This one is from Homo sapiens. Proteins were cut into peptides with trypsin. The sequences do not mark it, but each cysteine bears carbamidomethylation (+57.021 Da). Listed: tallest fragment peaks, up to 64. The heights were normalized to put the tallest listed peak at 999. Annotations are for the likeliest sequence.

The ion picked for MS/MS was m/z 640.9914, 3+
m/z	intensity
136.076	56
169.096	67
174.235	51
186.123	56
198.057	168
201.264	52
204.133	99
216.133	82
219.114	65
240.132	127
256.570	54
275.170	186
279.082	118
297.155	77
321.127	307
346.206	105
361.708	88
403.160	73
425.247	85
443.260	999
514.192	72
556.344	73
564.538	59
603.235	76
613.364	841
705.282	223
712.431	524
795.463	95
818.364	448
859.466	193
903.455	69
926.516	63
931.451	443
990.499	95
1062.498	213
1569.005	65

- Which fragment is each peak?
  y(2) (204.133), y(3) (275.170), y(4) (346.206), y(5) (443.260), y(6) (556.344), y(7) (613.364), y(8) (712.431), y(9) (859.466), y(10) (990.499), b(2) (216.133), b(6) (705.282), b(7) (818.364), b(8) (931.451), b(9) (1062.498), y(2)-18 (186.123), y(9)-64 (795.463), a(8) (903.455), int PA (169.096), int PAA (240.132), int MM(+15.99) (279.082), int PAAG (297.155), int CEI (403.160)

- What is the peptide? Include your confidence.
  SKAECEILMM(+15.99)VGLPAAGK [0.99]

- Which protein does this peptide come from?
  Heterogeneous nuclear ribonucleoprotein U-like protein 1 (HNRNPUL1, Q9BUJ2), residues 417 to 434.